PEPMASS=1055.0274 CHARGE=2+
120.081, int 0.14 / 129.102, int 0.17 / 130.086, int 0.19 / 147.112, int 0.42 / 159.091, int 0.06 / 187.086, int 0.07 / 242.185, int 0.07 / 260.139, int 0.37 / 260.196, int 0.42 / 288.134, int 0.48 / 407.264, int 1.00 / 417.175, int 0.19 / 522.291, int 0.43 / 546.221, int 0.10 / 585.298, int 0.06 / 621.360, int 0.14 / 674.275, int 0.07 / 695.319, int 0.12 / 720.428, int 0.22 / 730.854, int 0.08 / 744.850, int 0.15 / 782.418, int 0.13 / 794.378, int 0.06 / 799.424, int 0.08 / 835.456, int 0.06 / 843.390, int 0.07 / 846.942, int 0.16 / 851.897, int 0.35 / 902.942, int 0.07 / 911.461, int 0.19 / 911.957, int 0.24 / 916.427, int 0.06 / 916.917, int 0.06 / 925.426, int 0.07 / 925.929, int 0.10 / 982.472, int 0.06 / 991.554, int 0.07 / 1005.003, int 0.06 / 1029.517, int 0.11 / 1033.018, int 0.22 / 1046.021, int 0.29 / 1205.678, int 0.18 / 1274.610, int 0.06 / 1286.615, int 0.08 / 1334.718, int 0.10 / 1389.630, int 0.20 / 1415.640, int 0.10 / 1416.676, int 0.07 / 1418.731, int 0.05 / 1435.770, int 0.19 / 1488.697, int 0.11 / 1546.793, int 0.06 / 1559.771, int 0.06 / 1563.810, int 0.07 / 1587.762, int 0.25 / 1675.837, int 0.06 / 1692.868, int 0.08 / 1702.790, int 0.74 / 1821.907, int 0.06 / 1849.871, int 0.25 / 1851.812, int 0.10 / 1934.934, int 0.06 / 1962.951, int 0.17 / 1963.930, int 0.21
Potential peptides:
  TWEEQTETLRDVVDFLK, firm, 99%
Formula: C94H145N23O32 | Precursor error: -1.1 ppm | Share of listed intensity explained: 88% | Bond coverage: 14 of 16 | Order taken from the database: T1-W2, T8-L9
Annotation: 147.112 (y1), 260.196 (y2), 407.264 (y3), 522.291 (y4), 621.360 (y5), 720.428 (y6), 835.456 (y7), 991.554 (y8), 1205.678 (y10), 1334.718 (y11), 1435.770 (y12), 1563.810 (y13), 782.418 (y13^2), 1692.868 (y14), 846.942 (y14^2), 1821.907 (y15), 911.461 (y15^2), 288.134 (b2), 417.175 (b3), 546.221 (b4), 674.275 (b5), 1274.610 (b10), 1389.630 (b11), 695.319 (b11^2), 1488.697 (b12), 744.850 (b12^2), 1587.762 (b13), 794.378 (b13^2), 1702.790 (b14), 851.897 (b14^2), 1849.871 (b15), 925.426 (b15^2), 1962.951 (b16), 129.102 (y1-H2O), 130.086 (y1-NH3), 242.185 (y2-H2O), 1418.731 (y12-NH3), 1546.793 (y13-NH3), 1675.837 (y14-NH3), 902.942 (y15-NH3^2), 843.390 (b14-NH3^2), 916.427 (b15-H2O^2), 916.917 (b15-NH3^2), 260.139 (a2), 1559.771 (a13), 1934.934 (a16), 1046.021 (parent-H2O^2), 120.081 (imm(F)), 159.091 (imm(W)), 911.957 (y15^2+i), 925.929 (b15^2+i)

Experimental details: The analysed material came from Homo sapiens. Digestion protease: trypsin. Which fragmentation method? HCD.